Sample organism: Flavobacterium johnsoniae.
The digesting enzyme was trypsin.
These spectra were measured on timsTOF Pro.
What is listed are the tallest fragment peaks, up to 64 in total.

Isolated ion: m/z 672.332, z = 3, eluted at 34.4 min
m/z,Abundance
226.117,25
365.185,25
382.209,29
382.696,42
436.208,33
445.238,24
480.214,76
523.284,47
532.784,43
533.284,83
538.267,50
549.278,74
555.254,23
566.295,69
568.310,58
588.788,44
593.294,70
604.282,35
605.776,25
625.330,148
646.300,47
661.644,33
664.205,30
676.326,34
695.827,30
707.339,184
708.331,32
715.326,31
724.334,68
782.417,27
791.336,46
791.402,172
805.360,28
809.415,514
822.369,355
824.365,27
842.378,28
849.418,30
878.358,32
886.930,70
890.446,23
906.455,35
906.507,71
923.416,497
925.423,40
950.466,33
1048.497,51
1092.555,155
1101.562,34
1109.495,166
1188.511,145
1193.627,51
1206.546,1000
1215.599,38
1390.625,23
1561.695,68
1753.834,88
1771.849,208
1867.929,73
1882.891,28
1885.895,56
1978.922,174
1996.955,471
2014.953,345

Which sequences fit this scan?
{"DKPINGPSPWTDNIDSMK": 0.90}

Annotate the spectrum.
[(1206.546, "y10"), (809.415, "b8"), (923.416, "y8"), (822.369, "y7"), (2014.953, "prec"), (1771.849, "y16"), (707.339, "y6"), (791.402, "b8-H2O"), (1109.495, "y9"), (1092.555, "b10"), (625.330, "b6"), (1753.834, "y16-H2O"), (480.214, "y4"), (593.294, "y5"), (566.295, "internal PINGPS"), (724.334, "y13++"), (1561.695, "y14"), (568.310, "b5"), (538.267, "b10-NH3++"), (646.300, "b12-NH3++"), (588.788, "b11-NH3++"), (906.455, "b9"), (950.466, "y17++"), (715.326, "y13-H2O++"), (695.827, "y12++"), (382.209, "internal PING"), (1882.891, "y17-NH3"), (226.117, "b2-H2O"), (365.185, "y3"), (555.254, "y9++"), (1390.625, "y12")]

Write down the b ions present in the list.
b5, b6, b8, b9 and b10.

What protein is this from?
PorT protein (BKM63_08325, A0A1J7BW26), residues 211 to 228; number of other genes with the same peptide: 1.

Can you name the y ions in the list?
y3, y4, y5, y6, y7, y8, y9, y10, y12, y13, y14, y16 and y17.

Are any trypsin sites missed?
The peptide contains none.